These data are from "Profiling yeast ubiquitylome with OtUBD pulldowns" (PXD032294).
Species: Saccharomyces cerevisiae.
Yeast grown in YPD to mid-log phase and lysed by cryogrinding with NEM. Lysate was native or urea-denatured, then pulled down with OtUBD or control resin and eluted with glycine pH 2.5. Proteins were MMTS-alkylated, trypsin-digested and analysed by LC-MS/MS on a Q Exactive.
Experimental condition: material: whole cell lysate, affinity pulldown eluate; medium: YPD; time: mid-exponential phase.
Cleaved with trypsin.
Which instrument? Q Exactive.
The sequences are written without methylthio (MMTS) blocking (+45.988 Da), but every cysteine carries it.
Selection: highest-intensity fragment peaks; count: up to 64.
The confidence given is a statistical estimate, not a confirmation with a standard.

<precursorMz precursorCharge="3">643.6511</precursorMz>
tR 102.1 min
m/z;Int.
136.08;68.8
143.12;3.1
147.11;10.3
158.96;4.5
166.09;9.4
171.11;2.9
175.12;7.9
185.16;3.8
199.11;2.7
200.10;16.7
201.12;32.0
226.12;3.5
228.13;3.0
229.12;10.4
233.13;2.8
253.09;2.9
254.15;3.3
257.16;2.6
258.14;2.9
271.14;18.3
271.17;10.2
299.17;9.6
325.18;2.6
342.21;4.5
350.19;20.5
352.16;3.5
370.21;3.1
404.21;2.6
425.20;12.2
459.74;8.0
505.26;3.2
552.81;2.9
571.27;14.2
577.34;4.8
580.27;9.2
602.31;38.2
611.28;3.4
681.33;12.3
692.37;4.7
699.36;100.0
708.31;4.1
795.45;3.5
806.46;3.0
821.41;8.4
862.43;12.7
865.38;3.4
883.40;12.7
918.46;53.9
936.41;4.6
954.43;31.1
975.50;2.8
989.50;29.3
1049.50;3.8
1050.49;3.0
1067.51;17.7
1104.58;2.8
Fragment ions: {"147.11": "y1 +K", "404.21": "y3 +EQ", "505.26": "y4 +T", "602.31": "y5 +P", "699.36": "y6 +P", "350.19": "y6²⁺", "862.43": "y7 +Y", "975.50": "y8 +L", "229.12": "b2 +DI", "580.27": "b5 +VDH", "883.40": "b7 +TW(+15.99)", "954.43": "b8 +A", "1067.51": "b9 +L", "257.16": "y2-H2O", "258.14": "y2-NH3", "425.20": "b4-H2O", "865.38": "b7-H2O", "936.41": "b8-H2O", "1049.50": "b9-H2O", "201.12": "a2", "171.11": "int PT-CO", "199.11": "int PT", "253.09": "int DH", "352.16": "int VDH", "136.08": "immonium Y"}
Candidate peptides:
1. DIVDHTW(+15.99)ALYPPTEQK [0.75]
2. other [0.25]
Observed mass: 1927.931 Da